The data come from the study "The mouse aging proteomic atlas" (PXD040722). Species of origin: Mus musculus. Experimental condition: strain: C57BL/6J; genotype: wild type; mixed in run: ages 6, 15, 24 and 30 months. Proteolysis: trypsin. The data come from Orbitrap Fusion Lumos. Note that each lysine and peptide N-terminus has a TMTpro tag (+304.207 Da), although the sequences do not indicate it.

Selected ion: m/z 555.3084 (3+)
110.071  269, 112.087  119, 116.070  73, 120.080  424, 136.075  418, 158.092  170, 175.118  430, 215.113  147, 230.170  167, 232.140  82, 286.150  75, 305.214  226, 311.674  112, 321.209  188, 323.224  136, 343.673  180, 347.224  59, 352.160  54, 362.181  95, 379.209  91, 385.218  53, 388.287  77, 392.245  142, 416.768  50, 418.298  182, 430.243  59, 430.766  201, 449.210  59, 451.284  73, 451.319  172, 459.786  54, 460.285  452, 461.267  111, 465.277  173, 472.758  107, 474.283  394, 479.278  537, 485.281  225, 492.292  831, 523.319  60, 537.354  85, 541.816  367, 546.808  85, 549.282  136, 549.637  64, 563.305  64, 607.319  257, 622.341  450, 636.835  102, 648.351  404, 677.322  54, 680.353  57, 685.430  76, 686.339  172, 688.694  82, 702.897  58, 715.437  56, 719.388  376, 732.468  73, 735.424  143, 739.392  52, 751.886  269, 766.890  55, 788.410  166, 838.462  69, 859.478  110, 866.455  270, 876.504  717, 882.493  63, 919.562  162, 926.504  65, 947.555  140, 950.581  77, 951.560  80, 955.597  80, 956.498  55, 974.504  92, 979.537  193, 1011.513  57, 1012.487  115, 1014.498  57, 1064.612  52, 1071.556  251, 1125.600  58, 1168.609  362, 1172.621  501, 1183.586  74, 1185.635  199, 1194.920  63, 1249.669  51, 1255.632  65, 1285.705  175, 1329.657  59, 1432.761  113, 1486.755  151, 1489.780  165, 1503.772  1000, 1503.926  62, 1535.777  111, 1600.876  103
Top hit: SSPPDRIDIFGR
Probability: 0.99
Other contenders: -
Calculated mass: 1662.9014 Da
Intensity explained: 42%
Cleavages seen: 9 of 11
Organism: Mus musculus
Peak assignments: 175.118 y1 | 232.140 y2 | 379.209 y3 | 492.292 y4 | 607.319 y5 | 876.504 y7 | 1185.635 y10 | 636.835 y11²⁺ | 392.245 b1 | 479.278 b2 | 788.410 b5 | 472.758 b6²⁺ | 1172.621 b8 | 1285.705 b9 | 1432.761 b10 | 158.092 y1-NH3 | 215.113 y2-NH3 | 362.181 y3-NH3 | 474.283 y4-H2O | 859.478 y7-NH3 | 430.243 y7-NH3²⁺ | 974.504 y8-NH3 | 1071.556 y9-NH3 | 1168.609 y10-NH3 | 1255.632 y11-NH3 | 461.267 b2-H2O | 926.504 b6-H2O | 451.284 a2 | 549.637 prec-NH3³⁺ | 385.218 int(DRI) | 112.087 immonium R-NH3 | 120.080 immonium F | 305.214 intact tag